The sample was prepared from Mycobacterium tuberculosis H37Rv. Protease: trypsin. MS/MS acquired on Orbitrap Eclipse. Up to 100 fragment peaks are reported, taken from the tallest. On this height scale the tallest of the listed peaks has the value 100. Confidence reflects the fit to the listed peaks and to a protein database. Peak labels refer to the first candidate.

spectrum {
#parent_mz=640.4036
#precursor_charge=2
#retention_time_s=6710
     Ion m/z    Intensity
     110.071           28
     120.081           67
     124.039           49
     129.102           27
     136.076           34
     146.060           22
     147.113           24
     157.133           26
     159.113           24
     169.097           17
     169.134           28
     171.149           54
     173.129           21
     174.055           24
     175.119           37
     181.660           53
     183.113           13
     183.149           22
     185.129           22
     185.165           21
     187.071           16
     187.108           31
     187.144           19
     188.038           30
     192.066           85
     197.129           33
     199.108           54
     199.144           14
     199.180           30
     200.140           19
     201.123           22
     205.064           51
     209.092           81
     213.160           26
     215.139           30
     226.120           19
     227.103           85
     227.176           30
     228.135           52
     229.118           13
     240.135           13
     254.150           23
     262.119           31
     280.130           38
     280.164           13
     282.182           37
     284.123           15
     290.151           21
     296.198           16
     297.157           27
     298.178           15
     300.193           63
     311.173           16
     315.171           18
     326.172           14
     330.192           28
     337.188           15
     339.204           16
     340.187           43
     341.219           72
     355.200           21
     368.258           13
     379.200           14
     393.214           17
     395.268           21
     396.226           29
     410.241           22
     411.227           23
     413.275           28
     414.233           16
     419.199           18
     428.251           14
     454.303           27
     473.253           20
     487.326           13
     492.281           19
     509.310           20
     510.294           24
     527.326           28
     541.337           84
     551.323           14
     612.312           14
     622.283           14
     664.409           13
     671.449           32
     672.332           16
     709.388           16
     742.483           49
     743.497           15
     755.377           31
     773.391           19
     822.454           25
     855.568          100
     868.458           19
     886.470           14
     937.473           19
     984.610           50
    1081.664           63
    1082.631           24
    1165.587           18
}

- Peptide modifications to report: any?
  No.

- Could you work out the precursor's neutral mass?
  1278.793 Da = 2 × (m/z − 1.00728).

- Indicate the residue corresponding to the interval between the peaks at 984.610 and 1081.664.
  The distance between the peaks is 97.054, which fits the residue mass of proline (P), 97.053.

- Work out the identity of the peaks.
  147.113 (y1), 487.326 (y4), 671.449 (y6), 742.483 (y7), 855.568 (y8), 984.610 (y9), 1081.664 (y10), 541.337 (y10^2), 199.144 (b2), 296.198 (b3), 129.102 (y1-H2O), 171.149 (a2)

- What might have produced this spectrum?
  1. VVPELAALNLLK 99%

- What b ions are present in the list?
  b2 and b3.

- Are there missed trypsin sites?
  None.

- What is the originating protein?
  Probable PhiRv2 prophage protein (Rv2652c, P71949), residues 103 to 114.

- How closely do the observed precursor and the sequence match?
  Calculated m/z: 640.4028; error: +1.2 ppm.